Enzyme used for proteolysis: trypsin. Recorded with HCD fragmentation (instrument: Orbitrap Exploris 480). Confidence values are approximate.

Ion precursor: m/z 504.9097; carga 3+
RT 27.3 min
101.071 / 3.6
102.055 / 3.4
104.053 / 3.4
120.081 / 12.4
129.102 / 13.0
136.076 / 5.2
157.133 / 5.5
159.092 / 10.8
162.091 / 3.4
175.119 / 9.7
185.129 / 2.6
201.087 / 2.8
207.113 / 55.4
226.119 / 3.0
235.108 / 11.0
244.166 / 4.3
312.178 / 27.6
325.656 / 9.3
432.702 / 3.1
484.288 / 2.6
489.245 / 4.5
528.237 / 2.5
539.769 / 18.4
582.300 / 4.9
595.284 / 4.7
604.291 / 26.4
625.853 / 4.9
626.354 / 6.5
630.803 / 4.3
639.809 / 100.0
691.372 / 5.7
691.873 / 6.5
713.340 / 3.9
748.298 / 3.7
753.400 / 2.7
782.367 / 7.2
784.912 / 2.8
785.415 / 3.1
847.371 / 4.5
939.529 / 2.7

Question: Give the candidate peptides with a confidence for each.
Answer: SFAETLVDRECSR
Assignment confidence: near certain
Competing matches: none

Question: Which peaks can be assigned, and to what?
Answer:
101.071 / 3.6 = n/a
102.055 / 3.4 = imm(E)
104.053 / 3.4 = n/a
120.081 / 12.4 = imm(F)
129.102 / 13.0 = n/a
136.076 / 5.2 = n/a
157.133 / 5.5 = n/a
159.092 / 10.8 = n/a
162.091 / 3.4 = n/a
175.119 / 9.7 = y1
185.129 / 2.6 = n/a
201.087 / 2.8 = internal AE
207.113 / 55.4 = a2
226.119 / 3.0 = n/a
235.108 / 11.0 = b2
244.166 / 4.3 = n/a
312.178 / 27.6 = n/a
325.656 / 9.3 = y5²⁺
432.702 / 3.1 = y7²⁺
484.288 / 2.6 = internal LVDR
489.245 / 4.5 = y8²⁺
528.237 / 2.5 = n/a
539.769 / 18.4 = y9²⁺
582.300 / 4.9 = n/a
595.284 / 4.7 = y10-H2O²⁺
604.291 / 26.4 = y10²⁺
625.853 / 4.9 = n/a
626.354 / 6.5 = n/a
630.803 / 4.3 = y11-H2O²⁺
639.809 / 100.0 = y11²⁺
691.372 / 5.7 = n/a
691.873 / 6.5 = n/a
713.340 / 3.9 = y12²⁺
748.298 / 3.7 = y6-NH3
753.400 / 2.7 = n/a
782.367 / 7.2 = n/a
784.912 / 2.8 = n/a
785.415 / 3.1 = n/a
847.371 / 4.5 = y7-NH3
939.529 / 2.7 = n/a